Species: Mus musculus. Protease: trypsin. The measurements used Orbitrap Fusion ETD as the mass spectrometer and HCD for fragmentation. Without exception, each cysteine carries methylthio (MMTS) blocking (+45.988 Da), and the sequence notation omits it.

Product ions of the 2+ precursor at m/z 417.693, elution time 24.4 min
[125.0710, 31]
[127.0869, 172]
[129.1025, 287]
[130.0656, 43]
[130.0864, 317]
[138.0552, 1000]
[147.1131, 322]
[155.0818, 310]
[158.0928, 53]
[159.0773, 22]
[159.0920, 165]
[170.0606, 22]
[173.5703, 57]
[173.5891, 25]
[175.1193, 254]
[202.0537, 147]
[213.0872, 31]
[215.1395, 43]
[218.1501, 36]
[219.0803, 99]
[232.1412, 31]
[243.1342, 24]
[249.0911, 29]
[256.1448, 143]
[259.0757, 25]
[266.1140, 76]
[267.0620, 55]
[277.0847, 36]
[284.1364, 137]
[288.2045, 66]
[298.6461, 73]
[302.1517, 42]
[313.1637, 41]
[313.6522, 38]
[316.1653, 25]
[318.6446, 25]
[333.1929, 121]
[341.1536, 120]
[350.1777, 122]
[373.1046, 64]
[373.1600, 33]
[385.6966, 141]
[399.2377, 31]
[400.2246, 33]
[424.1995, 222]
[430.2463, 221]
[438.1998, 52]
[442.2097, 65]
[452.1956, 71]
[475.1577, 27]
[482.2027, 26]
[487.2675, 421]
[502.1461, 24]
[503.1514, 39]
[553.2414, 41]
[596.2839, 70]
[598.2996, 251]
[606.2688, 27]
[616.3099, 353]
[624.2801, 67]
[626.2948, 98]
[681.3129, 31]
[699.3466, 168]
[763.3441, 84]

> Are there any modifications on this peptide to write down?
Yes. Modification entry: oxidation on M2.

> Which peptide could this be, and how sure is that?
AM[+15.9949]EGPWK, very strong, 99%

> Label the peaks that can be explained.
y4 at 487.2675 | y5 at 616.3099 | y1 at 147.1131 | y1-NH3 at 130.0864 | b2-CH4SO at 155.0818 | y1-H2O at 129.1025 | y5-H2O at 598.2996 | y3 at 430.2463 | y6-CH4SO at 699.3466 | imm W at 159.0920 | prec-CH4SO(2+) at 385.6966 | y2 at 333.1929 | b2 at 219.0803 | y6 at 763.3441 | b6-CH4SO at 624.2801 | b5-CH4SO at 438.1998 | y2-NH3 at 316.1653

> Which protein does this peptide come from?
Odorant-binding protein 1a (Obp1a, Q9D3H2), residues 17 to 23 (not unique: other genes encoding it, 1).

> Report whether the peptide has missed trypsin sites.
None present.

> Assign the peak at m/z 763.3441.
The peak at m/z 763.3441 is assigned to y6, which represents the last 6 residues (MEGPWK), charge 1+.